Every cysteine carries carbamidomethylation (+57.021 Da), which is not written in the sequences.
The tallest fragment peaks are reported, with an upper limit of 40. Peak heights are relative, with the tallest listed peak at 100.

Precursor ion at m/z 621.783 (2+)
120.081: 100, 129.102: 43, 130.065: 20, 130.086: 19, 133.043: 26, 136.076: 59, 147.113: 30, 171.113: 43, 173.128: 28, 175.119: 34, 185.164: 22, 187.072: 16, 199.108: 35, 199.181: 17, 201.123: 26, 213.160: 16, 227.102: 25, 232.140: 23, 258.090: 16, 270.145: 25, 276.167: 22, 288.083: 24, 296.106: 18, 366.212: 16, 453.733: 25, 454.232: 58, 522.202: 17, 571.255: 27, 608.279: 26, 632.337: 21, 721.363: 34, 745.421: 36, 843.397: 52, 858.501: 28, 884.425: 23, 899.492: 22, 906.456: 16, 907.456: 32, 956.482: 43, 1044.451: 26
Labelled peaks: 175.119: y1 | 232.140: y2 | 608.279: y5 | 721.363: y6 | 884.425: y7 | 1044.451: y8 | 571.255: y9^2+ | 199.108: b2 | 522.202: b4 | 171.113: a2 | 133.043: C(cam) immonium | 136.076: Y immonium
Top candidate: TPCYITGW(diox)GR
Match probability: 0.85
Competing matches: none of these - 0.15
Modifications: dioxidation on W8
Chemical formula: C54H79N15O17S
Intensity explained: 31%
Neutral mass: 1241.551 Da

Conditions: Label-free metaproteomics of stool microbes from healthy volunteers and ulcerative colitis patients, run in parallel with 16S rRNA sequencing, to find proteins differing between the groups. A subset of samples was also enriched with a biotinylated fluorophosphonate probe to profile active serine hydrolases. Conditions of this sample: organism: human gut microbiota; material: fecal microbes (stool). Peptides were generated by digestion with trypsin. Which instrument and fragmentation? Orbitrap Fusion and HCD.